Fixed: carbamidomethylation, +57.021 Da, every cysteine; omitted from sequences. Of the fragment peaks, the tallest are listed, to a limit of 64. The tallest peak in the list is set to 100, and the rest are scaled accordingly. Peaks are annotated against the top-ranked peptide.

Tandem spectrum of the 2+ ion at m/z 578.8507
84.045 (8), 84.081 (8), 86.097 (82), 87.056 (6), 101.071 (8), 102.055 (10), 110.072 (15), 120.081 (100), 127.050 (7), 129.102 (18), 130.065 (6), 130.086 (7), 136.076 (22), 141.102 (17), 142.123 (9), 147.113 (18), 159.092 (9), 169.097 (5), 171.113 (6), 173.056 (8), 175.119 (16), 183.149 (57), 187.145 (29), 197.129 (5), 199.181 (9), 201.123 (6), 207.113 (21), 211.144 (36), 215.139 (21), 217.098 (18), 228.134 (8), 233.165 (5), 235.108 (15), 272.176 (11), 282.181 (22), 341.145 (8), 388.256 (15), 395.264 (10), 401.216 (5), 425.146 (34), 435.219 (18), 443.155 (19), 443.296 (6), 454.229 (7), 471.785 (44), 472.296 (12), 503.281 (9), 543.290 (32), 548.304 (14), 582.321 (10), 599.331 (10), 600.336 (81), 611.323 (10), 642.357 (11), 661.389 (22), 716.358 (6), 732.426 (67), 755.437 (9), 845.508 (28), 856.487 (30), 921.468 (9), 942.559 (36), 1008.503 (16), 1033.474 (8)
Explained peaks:
ion	m/z
imm. L/I	86.10
y7	732.43
y9++	471.79
y9	942.56
a2	187.15
y8	845.51
y6	661.39
int. PLA	282.18
b2	215.14
y1-H2O	129.10
y4	435.22
y1	147.11
y5	548.30
int. PLAL	395.26
imm. K-NH3	84.08
y1-NH3	130.09
imm. N	87.06
b2-H2O	197.13
Likeliest peptide: LTPLALLSNSK, very strong, 99%
Mods: none
Molecular formula: C52H93N13O16
Calculated mass: 1155.6863 Da
Explained intensity: 37%
Bonds covered: 7 of 10
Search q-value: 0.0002
Protein's organism: Sordaria macrospora
Order not shown by the fragments: L1-T2, S8-S10

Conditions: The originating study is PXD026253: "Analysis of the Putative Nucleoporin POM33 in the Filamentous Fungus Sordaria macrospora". The origin of the sample is Sordaria macrospora. The sample: material: mycelium; medium: biomalt maize medium (BMM), liquid; time: 3 days growth; extract: anti-TagRFP-T pulldown, in-gel tryptic digest. The proteins underwent trypsin digestion. Data were collected on Q Exactive HF. Processing: isotope clusters collapsed and converted to charge 1; other peaks left as measured.